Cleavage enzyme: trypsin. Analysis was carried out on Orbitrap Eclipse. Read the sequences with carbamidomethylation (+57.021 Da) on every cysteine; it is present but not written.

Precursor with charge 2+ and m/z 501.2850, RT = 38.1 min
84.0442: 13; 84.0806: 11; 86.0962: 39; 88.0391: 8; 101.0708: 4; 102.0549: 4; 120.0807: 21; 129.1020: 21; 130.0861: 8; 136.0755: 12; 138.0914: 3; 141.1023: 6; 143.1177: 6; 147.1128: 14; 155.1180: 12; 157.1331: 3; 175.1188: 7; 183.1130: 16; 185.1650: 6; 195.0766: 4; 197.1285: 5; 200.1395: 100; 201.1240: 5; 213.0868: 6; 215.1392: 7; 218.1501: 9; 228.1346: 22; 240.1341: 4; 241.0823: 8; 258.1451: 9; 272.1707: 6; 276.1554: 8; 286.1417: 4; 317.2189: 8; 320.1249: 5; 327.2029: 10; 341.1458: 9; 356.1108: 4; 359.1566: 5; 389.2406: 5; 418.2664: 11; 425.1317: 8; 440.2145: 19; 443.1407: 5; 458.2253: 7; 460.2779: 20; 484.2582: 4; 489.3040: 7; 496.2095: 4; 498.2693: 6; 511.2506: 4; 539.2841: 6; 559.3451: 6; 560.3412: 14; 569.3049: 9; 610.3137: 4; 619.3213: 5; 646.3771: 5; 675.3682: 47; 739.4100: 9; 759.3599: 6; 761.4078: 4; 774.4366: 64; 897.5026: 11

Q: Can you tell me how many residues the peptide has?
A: The peptide has 10 residues.

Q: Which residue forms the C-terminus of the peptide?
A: Lysine [K].

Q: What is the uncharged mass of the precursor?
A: That works out to 1000.555 Da: (m/z − 1.00728) × 2.

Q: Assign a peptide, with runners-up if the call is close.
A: NLVDAATVAK
Estimated probability: 0.99

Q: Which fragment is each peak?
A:
| m/z | ion |
|---|---|
| 200.1395 | a2 |
| 774.4366 | y8 |
| 675.3682 | y7 |
| 86.0962 | immonium L/I |
| 228.1346 | b2 |
| 129.1020 | y1-H2O |
| 147.1128 | y1 |
| 560.3412 | y6 |
| 84.0806 | immonium K-NH3 |
| 418.2664 | y4 |
| 327.2029 | b3 |
| 218.1501 | y2 |
| 130.0861 | y1-NH3 |
| 88.0391 | immonium D |
| 317.2189 | y3 |
| 489.3040 | y5 |
| 201.1240 | y2-NH3 |
| 359.1566 | int. DAAT |
| 286.1417 | int. VDA |